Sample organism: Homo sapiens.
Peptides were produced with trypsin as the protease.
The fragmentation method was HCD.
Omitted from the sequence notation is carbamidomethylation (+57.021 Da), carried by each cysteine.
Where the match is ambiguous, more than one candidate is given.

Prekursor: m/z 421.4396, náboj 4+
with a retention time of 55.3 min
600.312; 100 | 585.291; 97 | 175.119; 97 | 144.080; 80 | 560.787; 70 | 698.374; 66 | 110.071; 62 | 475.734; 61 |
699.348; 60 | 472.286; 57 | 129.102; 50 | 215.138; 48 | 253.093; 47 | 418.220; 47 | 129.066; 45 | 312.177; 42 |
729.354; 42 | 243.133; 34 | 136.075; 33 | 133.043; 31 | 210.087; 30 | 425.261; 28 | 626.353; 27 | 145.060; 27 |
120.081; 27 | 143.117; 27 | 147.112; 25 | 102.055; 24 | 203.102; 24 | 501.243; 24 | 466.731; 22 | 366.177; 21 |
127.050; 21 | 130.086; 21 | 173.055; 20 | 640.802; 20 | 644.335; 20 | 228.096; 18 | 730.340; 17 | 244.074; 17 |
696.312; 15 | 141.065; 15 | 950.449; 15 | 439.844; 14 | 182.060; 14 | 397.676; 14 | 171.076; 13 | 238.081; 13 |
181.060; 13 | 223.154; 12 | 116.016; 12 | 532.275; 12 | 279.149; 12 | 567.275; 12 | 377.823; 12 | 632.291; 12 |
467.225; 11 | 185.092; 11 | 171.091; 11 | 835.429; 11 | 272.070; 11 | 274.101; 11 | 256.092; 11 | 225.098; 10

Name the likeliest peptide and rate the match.
DGTECGIDHICIHR (near certain, 99%)

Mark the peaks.
immonium E (102.055) | immonium H (110.071) | immonium C(cam) (133.043) | a2 (145.060) | b2 (173.055) | y1 (175.119) | b3-H2O (256.092) | b3 (274.101) | y6+++ (279.149) | y2 (312.177) | internal IDH (366.177) | y6++ (418.220) | y3 (425.261) | y7-H2O++ (466.731) | y7-NH3++ (467.225) | y7++ (475.734) | y8++ (532.275) | y9++ (560.787) | y4 (585.291) | y10-NH3++ (632.291) | y10++ (640.802) | y11-H2O++ (696.312) | y5 (698.374) | y6 (835.429)

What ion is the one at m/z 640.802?
It is y10++ at m/z 640.802: the last 10 residues (CGIDHICIHR), charge 2+.